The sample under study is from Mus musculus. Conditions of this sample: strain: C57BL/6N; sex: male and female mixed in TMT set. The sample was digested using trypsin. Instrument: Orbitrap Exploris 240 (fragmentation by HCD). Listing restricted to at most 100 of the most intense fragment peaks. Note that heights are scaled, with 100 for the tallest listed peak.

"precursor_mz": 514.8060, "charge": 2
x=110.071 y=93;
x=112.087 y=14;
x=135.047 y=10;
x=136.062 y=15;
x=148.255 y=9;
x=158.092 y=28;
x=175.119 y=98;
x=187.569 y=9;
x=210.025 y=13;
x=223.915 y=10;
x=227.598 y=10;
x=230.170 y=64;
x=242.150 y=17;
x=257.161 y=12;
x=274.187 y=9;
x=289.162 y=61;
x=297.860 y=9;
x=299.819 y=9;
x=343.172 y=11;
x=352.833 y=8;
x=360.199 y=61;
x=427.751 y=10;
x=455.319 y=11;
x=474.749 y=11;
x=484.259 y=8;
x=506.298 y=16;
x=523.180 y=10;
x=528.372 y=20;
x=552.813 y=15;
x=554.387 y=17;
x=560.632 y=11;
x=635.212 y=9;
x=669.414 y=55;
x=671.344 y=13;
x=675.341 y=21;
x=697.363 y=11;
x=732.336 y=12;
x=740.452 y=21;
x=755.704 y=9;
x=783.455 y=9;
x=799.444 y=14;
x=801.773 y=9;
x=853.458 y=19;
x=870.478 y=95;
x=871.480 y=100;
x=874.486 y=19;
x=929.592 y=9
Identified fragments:
175.12 → y1 +R
360.20 → y3 +NA
671.34 → y6 +PVD
455.32 → b2 +K(+229.16)P
554.39 → b3 +V
669.41 → b4 +D
783.46 → b5 +N
427.75 → b6^2 +A
158.09 → y1-17
343.17 → y3-17
506.30 → precursor-17^2
112.09 → immonium R-17
230.17 → tag ion
Assignment: K(+229.16)PVDNAR
Conf.: 0.60
Alternative assignments: (+229.16)-KPVDNAR, 0.10
The site of the modification is ambiguous.